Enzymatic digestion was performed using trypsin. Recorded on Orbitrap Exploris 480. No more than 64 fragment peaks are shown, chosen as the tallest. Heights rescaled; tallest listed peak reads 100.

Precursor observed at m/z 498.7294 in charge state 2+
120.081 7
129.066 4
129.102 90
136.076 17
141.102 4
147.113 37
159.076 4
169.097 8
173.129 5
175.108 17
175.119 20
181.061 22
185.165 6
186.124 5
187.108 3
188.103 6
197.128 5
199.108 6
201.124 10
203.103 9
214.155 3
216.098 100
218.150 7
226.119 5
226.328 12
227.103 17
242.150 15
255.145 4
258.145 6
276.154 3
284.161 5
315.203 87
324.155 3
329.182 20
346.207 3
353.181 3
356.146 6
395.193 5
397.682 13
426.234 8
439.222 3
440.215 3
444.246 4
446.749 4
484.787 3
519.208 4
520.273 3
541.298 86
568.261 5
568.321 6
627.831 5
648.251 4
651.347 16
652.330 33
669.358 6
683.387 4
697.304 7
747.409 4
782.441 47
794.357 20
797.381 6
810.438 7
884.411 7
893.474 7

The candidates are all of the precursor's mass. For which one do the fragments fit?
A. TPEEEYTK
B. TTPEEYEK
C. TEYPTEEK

TTPEEYEK, listed as B.

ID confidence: confident, 99%
Explained peaks: 129.102: y1-H2O, 136.076: Imm-Y, 147.113: y1, 175.108: a2, 203.103: b2, 258.145: y2-H2O, 276.154: y2, 397.682: y6^2+, 439.222: y3, 568.261: y4, 697.304: y5, 794.357: y6